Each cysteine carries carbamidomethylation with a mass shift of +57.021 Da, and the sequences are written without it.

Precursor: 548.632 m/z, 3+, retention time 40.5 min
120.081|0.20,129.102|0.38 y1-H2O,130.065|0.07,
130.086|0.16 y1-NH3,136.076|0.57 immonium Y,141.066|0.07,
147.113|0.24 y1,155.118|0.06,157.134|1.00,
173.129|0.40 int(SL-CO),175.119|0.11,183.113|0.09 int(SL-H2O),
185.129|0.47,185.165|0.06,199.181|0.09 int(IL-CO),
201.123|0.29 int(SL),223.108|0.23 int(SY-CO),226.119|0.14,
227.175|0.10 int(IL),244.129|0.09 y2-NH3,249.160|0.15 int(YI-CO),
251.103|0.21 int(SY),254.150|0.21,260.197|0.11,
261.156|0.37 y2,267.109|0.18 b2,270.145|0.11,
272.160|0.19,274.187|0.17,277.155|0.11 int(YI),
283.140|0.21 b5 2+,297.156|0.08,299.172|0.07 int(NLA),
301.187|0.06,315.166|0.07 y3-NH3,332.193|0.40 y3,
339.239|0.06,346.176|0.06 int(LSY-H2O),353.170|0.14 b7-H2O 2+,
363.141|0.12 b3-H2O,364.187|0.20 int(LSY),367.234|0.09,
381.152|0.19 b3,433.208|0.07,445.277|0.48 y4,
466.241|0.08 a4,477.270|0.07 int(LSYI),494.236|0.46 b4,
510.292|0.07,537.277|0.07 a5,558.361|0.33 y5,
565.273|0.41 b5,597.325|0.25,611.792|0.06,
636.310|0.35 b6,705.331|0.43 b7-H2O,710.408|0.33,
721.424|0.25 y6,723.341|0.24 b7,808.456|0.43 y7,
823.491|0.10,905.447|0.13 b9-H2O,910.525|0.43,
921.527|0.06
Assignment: HENLAASLSYILANK (confidence 99%)
Molecular formula: C73H118N20O23 | Share of listed intensity explained: 66% | Backbone bonds with an ion: 13 of 14 | From protein: Serine acetyltransferase (cysE, B6EN66) | Location: 38-52 | Precursor neutral mass: 1642.874 Da | Residues the ladder does not order: H1-E2
Likely co-fragmented peptide: ALSLLSSYIK/2 at m/z 547.83, with 185.129: b2, 260.197: y2, 272.160: b3, 510.292: y4, 597.325: y5, 710.408: y6, 823.491: y7, 910.525: y8

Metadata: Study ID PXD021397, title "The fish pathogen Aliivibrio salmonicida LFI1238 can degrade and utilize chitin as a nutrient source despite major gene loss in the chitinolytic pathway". The biological source of the sample is Aliivibrio salmonicida LFI1238. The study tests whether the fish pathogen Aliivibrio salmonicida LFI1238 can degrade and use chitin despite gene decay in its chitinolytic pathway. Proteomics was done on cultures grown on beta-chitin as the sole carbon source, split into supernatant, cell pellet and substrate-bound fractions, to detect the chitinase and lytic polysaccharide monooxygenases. The sample: strain: LFI1238; medium: minimal medium with 1% beta-chitin as sole carbon source; time: mid-exponential phase. Proteins were digested with trypsin. Spectra were recorded on Q Exactive using HCD fragmentation.